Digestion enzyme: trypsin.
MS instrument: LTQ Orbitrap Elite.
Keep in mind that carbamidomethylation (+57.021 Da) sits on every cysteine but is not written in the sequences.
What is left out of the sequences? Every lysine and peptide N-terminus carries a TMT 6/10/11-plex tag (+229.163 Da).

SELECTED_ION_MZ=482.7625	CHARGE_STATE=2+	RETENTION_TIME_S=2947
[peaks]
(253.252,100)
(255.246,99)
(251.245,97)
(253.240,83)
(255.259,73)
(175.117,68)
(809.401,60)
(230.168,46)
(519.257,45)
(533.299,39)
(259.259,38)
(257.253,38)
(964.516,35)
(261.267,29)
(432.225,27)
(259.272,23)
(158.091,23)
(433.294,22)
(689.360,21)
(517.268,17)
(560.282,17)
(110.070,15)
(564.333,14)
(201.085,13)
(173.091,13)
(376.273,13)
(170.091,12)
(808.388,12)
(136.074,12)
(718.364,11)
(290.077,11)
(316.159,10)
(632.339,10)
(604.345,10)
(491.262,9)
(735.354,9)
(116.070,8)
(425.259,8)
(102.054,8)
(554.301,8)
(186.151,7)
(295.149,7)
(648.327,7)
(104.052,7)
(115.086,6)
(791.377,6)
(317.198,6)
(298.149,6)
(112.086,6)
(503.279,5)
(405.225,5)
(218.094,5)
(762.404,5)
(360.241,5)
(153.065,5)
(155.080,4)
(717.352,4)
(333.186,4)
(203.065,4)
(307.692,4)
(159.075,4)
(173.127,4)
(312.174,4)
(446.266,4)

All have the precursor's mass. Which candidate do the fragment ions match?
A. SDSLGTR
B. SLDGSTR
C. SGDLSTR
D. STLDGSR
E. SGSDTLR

Choice A, SDSLGTR. Number of matched b and y ions: 10 for A, 4 for B, 4 for C, 3 for D and 3 for E.

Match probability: 0.99
Annotated peaks: imm(R-NH3) = 112.086, y1-NH3 = 158.091, y1 = 175.117, tag ion = 230.168, y3-NH3 = 316.159, b1 = 317.198, y3 = 333.186, b2 = 432.225, y4 = 446.266, a3 = 491.262, b3 = 519.257, y5 = 533.299, a4 = 604.345, b4 = 632.339, y6 = 648.327, b5 = 689.360, prec = 964.516